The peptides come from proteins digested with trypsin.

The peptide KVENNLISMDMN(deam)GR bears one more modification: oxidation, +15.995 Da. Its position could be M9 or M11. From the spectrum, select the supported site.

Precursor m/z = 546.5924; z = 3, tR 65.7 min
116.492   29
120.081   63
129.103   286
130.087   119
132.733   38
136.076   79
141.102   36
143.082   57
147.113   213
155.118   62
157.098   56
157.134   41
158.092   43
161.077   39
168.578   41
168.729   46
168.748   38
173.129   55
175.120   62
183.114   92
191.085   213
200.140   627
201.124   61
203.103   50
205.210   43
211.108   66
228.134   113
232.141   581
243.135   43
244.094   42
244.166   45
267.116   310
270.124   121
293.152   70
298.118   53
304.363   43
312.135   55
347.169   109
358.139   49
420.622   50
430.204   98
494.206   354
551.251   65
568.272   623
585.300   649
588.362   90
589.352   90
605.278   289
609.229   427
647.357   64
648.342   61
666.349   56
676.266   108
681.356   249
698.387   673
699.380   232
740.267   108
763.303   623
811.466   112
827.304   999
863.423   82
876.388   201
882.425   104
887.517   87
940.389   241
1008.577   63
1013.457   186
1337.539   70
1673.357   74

The site turns out to be M11: KVENNLISMDM(ox)N(deam)GR. Localization to M11 is in line with y4 at 494.206 and y5 at 609.229; localization to M9 is not.

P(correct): 99%
What each peak is: 175.120: y1, 232.141: y2, 347.169: y3, 494.206: y4, 609.229: y5, 740.267: y6, 827.304: y7, 940.389: y8, 585.300: b5, 293.152: b5^2+, 698.387: b6, 811.466: b7, 158.092: y1-NH3, 430.204: y4-CH4SO, 763.303: y7-CH4SO, 876.388: y8-CH4SO, 568.272: b5-NH3, 681.356: b6-NH3, 173.129: internal-IS-CO, 183.114: internal-IS-H2O, 200.140: internal-NL-CO, 201.124: internal-IS, 228.134: internal-NL, 244.094: internal-EN, 358.139: internal-ENN